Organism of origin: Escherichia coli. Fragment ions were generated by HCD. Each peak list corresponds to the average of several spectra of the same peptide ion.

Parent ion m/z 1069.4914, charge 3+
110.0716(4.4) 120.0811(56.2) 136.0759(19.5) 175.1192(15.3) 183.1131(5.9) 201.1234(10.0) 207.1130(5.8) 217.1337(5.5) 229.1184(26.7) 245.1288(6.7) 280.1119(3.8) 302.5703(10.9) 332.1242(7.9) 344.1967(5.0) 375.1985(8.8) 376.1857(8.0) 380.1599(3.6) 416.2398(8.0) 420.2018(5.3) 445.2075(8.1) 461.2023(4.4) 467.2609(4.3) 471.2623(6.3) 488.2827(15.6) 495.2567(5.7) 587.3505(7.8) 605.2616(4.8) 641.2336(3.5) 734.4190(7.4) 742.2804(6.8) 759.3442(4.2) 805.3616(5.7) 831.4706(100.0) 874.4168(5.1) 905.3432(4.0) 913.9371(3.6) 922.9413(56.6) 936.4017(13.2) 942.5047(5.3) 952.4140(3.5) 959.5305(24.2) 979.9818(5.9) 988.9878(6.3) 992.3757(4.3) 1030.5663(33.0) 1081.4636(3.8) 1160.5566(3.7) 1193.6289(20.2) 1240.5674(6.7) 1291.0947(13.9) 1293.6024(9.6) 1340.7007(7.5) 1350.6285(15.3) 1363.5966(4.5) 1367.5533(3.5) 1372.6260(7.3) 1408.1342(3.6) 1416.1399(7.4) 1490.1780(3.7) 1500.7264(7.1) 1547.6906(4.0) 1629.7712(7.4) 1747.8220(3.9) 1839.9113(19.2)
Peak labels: {"175.1192": "y1", "375.1985": "y3", "488.2827": "y4", "587.3505": "y5", "734.4190": "y6", "831.4706": "y7", "416.2398": "y7^2", "959.5305": "y8", "1030.5663": "y9", "1193.6289": "y10", "1340.7007": "y11", "1500.7264": "y12", "1629.7712": "y13", "1839.9113": "y15", "988.9878": "y16^2", "1160.5566": "y19^2", "1240.5674": "y20^2", "1291.0947": "y21^2", "1372.6260": "y22^2", "1416.1399": "y23^2", "229.1184": "b2", "376.1857": "b3", "1367.5533": "b11", "942.5047": "y8-NH3", "979.9818": "y16-H2O^2", "445.2075": "b4-H2O", "1408.1342": "b23-NH3^2", "201.1234": "a2", "217.1337": "PF-CO internal", "245.1288": "PF internal", "344.1967": "PFV internal", "110.0716": "imm(H)", "120.0811": "imm(F)", "136.0759": "imm(Y)"}
Best hit: LDFSYTC(+57.02)DLDHPIEC(+57.02)FYAQPFVLAER
Confidence in the match: very high, 99%
Molecular formula: C146H208N34O44S2 | Calculated mass: 3205.4525 Da | Cleavages seen: 20 of 25 | Order taken from the database: L1-D2, D8-D10, P12-I13, A24-E25